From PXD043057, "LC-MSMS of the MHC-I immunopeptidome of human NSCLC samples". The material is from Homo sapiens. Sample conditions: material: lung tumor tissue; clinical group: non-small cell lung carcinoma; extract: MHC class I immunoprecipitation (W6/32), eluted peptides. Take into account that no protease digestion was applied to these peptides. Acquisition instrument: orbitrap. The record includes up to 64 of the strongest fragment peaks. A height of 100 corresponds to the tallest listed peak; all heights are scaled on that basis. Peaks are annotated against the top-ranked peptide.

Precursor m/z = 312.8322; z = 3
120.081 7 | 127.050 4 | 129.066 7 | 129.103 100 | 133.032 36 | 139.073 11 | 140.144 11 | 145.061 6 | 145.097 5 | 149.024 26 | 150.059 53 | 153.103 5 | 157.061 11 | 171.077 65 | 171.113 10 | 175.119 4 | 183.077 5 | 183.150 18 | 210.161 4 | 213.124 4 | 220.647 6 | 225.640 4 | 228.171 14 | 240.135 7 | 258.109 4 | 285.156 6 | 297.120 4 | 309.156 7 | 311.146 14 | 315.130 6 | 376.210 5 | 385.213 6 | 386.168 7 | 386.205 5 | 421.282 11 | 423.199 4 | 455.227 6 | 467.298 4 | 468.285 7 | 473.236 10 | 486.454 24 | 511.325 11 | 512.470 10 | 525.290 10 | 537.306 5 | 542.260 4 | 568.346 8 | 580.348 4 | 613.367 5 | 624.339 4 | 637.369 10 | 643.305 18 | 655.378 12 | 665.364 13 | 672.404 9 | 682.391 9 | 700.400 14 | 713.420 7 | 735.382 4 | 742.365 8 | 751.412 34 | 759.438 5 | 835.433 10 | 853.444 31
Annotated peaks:
mz,ion
150.059,y_1 +M
228.171,b_2 +KV
613.367,b_6
700.400,b_7 +S
210.161,b_2-H2O
467.298,b_4-H2O
468.285,b_4-NH3
682.391,b_7-H2O
385.213,b_8-H2O²⁺
672.404,a_7
Top hit: KVKEAGSSM [90%]
Monoisotopic mass: 935.4746 Da
Cleavages seen: 4 of 8
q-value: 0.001
Protein match: RRP15-like protein (RRP15, Q9Y3B9)
Taxon: Homo sapiens
Measured neutral mass: 935.475 Da
Order taken from the database: K1-V2, K3-G6